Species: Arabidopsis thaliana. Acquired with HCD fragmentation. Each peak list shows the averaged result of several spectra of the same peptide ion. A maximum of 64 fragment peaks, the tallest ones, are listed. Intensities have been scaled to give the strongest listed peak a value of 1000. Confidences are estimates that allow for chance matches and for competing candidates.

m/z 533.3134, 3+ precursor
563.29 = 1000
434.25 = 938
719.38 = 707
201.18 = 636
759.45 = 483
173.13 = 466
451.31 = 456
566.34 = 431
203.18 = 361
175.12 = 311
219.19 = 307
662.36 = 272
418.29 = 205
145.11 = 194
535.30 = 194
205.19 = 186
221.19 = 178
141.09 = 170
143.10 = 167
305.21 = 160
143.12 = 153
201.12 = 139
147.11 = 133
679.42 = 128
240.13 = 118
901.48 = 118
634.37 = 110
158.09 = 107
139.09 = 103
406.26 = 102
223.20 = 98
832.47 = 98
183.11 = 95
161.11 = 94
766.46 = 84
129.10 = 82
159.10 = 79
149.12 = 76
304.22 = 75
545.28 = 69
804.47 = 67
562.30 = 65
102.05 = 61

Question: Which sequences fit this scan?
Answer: (itraq8)-EEVGLSLDK(itraq8) - 0.99

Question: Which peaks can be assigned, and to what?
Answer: 563.29 is b2; 434.25 is b1; 719.38 is b4; 173.13 is int(LS-CO); 451.31 is y1; 566.34 is y2; 662.36 is b3; 535.30 is a2; 305.21 is whole tag; 201.12 is int(LS); 901.48 is b6-H2O; 634.37 is a3; 406.26 is a1; 832.47 is b5; 183.11 is int(LS-H2O); 766.46 is y4; 545.28 is b2-H2O; 804.47 is a5; 102.05 is imm. E